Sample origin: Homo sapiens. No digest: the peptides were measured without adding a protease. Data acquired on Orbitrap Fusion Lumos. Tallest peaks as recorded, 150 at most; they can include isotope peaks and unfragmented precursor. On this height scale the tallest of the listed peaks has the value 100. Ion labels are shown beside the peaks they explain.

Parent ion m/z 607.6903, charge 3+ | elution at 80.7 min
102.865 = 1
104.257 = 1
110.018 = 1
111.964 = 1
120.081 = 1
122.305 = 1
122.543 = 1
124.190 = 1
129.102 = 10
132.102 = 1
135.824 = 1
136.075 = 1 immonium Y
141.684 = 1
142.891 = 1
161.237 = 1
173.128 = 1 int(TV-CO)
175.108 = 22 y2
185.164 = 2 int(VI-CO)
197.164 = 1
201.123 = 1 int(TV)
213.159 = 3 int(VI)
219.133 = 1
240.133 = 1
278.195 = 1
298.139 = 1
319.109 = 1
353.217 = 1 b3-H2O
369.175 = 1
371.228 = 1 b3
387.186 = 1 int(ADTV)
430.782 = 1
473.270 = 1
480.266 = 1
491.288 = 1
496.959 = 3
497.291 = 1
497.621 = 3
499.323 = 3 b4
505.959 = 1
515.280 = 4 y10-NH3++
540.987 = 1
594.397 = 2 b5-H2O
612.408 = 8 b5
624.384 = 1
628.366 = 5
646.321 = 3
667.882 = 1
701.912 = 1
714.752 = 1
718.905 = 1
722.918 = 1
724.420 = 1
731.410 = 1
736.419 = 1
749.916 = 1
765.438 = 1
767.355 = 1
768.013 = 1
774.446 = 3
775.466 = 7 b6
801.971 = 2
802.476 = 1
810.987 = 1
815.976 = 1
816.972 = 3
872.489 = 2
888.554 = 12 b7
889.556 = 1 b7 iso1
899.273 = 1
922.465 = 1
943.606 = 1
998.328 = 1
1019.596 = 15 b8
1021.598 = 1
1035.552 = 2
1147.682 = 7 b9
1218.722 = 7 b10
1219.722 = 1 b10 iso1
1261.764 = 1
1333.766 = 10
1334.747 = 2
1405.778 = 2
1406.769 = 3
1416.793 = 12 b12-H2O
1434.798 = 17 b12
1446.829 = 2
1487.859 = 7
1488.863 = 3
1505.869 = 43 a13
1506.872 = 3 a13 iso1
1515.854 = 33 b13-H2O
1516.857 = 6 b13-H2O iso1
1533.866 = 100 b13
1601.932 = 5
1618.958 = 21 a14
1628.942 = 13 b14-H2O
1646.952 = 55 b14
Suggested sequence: KIEKIYIMKADTVIVG
Confidence: 99%
Species: Homo sapiens | Observed mass: 1820.049 Da | Order not fixed by the main ion series: K1-E3, D11-T12, V15-G16